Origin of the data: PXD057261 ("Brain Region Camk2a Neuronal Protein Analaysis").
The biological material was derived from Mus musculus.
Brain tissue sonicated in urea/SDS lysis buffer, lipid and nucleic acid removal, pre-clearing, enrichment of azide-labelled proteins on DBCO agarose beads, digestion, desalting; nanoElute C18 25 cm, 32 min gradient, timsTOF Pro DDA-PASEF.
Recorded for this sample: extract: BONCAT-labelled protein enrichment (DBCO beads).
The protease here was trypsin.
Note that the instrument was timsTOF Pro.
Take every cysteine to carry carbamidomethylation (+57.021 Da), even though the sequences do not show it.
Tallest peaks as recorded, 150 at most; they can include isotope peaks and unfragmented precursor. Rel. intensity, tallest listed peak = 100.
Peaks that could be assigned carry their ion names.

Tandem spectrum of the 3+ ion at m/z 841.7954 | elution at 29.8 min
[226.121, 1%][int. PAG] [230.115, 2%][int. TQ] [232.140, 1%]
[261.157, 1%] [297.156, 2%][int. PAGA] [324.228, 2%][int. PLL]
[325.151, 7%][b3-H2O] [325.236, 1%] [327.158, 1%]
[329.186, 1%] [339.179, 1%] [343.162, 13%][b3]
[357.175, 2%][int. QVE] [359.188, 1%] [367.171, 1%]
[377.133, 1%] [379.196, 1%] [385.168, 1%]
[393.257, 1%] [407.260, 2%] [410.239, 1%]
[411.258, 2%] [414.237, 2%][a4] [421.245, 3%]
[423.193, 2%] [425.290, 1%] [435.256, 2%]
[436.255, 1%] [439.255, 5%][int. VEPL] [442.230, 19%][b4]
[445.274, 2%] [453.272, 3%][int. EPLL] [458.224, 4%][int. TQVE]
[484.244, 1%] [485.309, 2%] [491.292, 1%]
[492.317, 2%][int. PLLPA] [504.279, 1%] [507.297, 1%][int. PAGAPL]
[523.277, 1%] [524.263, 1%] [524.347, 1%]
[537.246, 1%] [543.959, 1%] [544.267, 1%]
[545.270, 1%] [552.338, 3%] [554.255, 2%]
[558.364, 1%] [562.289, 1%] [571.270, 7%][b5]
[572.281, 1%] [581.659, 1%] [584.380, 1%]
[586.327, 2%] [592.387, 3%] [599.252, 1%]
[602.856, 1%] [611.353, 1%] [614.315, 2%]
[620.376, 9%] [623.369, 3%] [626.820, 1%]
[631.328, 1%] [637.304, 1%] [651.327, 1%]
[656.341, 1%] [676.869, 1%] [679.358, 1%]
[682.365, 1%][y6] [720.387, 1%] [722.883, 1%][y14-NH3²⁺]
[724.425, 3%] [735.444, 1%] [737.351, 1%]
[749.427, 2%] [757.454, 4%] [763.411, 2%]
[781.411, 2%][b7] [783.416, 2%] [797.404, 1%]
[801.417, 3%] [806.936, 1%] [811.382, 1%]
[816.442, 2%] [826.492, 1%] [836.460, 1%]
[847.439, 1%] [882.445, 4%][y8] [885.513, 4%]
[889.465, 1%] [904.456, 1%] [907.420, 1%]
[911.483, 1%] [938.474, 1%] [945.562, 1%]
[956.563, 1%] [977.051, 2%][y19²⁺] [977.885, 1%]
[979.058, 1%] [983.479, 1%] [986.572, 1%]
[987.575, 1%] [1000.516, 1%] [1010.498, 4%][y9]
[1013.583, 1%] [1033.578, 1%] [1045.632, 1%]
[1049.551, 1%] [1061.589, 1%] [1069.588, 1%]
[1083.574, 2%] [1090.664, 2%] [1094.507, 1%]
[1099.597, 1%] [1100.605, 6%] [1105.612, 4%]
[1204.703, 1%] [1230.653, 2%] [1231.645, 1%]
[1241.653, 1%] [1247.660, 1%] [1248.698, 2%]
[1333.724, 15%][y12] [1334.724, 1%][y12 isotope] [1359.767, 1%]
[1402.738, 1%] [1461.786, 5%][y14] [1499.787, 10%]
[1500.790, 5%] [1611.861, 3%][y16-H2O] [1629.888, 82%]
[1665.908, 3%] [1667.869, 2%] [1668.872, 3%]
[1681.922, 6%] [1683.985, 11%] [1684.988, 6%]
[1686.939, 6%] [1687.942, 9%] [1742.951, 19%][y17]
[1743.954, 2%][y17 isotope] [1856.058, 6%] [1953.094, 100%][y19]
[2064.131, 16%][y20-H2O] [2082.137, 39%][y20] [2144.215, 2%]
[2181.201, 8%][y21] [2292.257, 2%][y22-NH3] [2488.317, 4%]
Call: (ac)-ATQVEPLLPAGAPLLQAEEHGLAR
How sure: 90%
Elemental formula: C112H183N31O35 | Monoisotopic mass: 2522.3493 Da | Error: +6.0 ppm | Share of listed intensity explained: 50% | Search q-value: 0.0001 | Protein's organism: Mus musculus | Observed mass: 2522.364 Da | Order taken from the database: A1-Q3, P6-L7, L8-A10, G11-A12, P13-L15, A17-E18, E19-R24
Looks chimeric with: ALPFWNEEIVPQIK, 2+, precursor 842.46. Ions: 485.309 [y4], 584.380 [y5], 1069.588 [y9], 1402.738 [y11], 1499.787 [y12]